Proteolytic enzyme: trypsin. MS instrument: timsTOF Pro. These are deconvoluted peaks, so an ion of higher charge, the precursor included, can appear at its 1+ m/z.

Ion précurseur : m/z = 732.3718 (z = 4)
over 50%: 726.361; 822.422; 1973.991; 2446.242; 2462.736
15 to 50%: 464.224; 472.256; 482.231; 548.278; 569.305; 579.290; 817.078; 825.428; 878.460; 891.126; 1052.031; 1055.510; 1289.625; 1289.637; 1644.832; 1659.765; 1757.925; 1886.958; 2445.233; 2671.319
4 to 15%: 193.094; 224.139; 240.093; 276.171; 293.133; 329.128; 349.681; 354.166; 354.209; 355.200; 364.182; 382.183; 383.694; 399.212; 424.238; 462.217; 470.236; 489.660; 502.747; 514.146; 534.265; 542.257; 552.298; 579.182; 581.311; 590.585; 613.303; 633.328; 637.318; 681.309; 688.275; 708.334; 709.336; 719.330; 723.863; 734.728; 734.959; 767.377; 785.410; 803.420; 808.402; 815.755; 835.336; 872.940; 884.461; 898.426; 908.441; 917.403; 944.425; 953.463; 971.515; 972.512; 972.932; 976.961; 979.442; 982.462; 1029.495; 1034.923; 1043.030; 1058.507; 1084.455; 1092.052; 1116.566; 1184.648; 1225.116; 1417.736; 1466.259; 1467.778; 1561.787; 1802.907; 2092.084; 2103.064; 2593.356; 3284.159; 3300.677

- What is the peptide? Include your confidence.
  QQPQPFVQSMLPQKPHFGAVEETFR
Match confidence: 0.99

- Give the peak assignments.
  382.183 y6-NH3++; 464.224 b4-H2O; 470.236 int PQPF; 472.256 int QPFV; 482.231 b4; 534.265 y4-H2O; 548.278 y14+++; 569.305 int PQPFV; 579.290 b5; 681.309 y5; 708.334 b6-H2O; 709.336 b6-NH3; 726.361 b6; 808.402 b7-NH3; 815.755 y21+++; 825.428 b7; 878.460 y15++; 908.441 y8; 1043.030 y18-NH3++; 1055.510 y9; 1092.052 y19-H2O++; 1289.625 y11; 1417.736 y12; 1886.958 y16; 1973.991 y17; 2445.233 y21